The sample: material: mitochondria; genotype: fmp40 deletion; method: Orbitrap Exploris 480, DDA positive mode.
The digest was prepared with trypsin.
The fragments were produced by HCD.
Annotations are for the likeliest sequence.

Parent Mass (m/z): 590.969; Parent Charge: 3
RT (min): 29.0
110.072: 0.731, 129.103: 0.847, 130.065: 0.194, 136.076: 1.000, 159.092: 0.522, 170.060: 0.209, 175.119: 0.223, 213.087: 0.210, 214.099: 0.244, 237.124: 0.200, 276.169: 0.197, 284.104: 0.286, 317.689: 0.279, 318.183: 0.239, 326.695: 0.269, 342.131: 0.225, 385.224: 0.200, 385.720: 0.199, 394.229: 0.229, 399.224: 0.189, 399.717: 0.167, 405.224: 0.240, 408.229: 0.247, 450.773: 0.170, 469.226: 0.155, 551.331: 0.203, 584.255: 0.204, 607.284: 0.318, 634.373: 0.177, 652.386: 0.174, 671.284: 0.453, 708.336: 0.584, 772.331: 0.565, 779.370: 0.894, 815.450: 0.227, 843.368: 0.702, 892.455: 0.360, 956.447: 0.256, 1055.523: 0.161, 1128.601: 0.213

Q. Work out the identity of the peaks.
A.
ion	m/z
imm H	110.072
imm Y	136.076
y1	175.119
b5^2+	276.169
b6-18^2+	317.689
b6-17^2+	318.183
b6^2+	326.695
b7-18^2+	399.224
b7-17^2+	399.717
y3-64	405.224
b7^2+	408.229
y3	469.226
b5	551.331
y4	584.255
y5-64	607.284
b6-18	634.373
b6	652.386
y5	671.284
y6-64	708.336
y6	772.331
y7-64	779.370
b7	815.450
y7	843.368
y8-64	892.455
y8	956.447
y9-64	1055.523

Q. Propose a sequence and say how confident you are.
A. KATIHTYLATSDM(+15.99)FR, probability 99%

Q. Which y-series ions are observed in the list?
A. y1, y3, y4, y5, y6, y7 and y8.

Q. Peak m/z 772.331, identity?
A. The peak at m/z 772.331 is the ion y6, which here means the last 6 residues (TSDMFR), charge 1+.